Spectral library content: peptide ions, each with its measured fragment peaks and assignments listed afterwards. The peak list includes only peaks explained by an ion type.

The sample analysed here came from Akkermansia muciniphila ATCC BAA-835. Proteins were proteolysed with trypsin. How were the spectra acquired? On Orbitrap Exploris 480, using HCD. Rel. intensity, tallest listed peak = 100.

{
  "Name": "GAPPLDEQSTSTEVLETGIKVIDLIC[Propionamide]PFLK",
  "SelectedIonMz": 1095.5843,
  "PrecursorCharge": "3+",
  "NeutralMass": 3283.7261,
  "mz_values": [129.102,147.112,226.118,260.197,308.196,323.171,358.212,419.176,423.223,436.256,504.318,552.268,678.364,680.325,791.454,808.389,815.984,904.530,1019.565,1020.553,1052.901,1132.643,1145.148,1195.677,1231.708,1239.187,1303.215,1359.800,1367.741,1425.250,1481.792,1530.319],
  "intensity_values": [5,2,3,3,4,2,2,2,10,2,14,3,9,3,2,2,3,5,4,5,100,6,2,3,7,5,3,5,3,4,1,7],
  "assignment": ["y1-H2O","y1","b3","y2","PPL internal","b4","PFL internal","C[Propionamide]PF internal","PPLD internal","b5","y4","PPLDE internal","y5","b7","y6","b8","y14++","y7","y8","y27+++","y28+++","y9","y20++","y21++","y10","y22++","y23++","y11","y24++","y25++","y26++","y27++"]
}
Conf.: 0.90

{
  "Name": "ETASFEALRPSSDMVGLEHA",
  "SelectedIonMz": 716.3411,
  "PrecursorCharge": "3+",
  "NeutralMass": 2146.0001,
  "mz_values": [102.055,110.071,120.081,131.081,159.077,185.092,203.103,213.087,227.114,231.097,267.109,277.119,284.124,338.145,341.231,356.156,371.156,470.270,518.222,526.261,625.329,649.812,697.347,697.850,706.353,741.872,756.366,797.384,797.891,806.393,879.929,914.437,923.445,923.945,958.963,987.486,1009.485,1142.515],
  "intensity_values": [12,57,31,11,8,25,27,42,79,19,9,13,22,9,7,24,31,10,9,41,14,25,9,9,27,72,15,13,15,100,66,14,54,81,58,10,7,21],
  "assignment": ["a1","Imm-H","Imm-F","AS-CO internal","AS internal","PS internal","a2","b2-H2O","y2","b2","EH internal","FE internal","b3-H2O","y3-H2O","ALR internal","y3","b4-H2O","EALR internal","b5-H2O","y5","y6","y12++","y13-H2O++","y13-H2O++ iso1","y13++","y14++","y7","y15-H2O++","y15-H2O++ iso1","y15++","y16++","y17-H2O++","y17++","y17++ iso1","y18++","b9-H2O","y19++","y11"]
}
Conf.: 0.99

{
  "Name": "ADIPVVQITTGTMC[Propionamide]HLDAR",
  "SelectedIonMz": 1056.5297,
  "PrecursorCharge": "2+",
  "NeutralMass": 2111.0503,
  "mz_values": [169.133,175.119,197.129,228.134,229.118,246.156,296.197,300.156,361.183,397.207,424.255,468.279,474.265,496.277,595.346,611.325,723.397,750.851,759.363,785.365,808.897,836.491,897.948,906.960,916.417,963.495,1017.473,1047.542,1048.030,1074.480,1175.537,1276.577,1389.667,1500.690,1517.725,1616.778,1812.926],
  "intensity_values": [17,10,29,8,8,34,22,12,10,21,32,8,10,24,20,10,20,7,8,17,21,13,10,83,14,15,14,24,24,39,35,100,53,9,53,22,8],
  "assignment": ["PV-CO internal","y1","PV internal","VQ internal","DI internal","y2","PVV internal","b3","y3","b4","PVVQ internal","a5","y4","b5","b6","y5","b7","y13-NH3++","y13++","y6","y14++","b8","y16-H2O++","y16++","y7","y17++","y8","precursor-H2O++","precursor-NH3++","y9","y10","y11","y12","y13-NH3","y13","y14","y16"]
}
Conf.: 0.90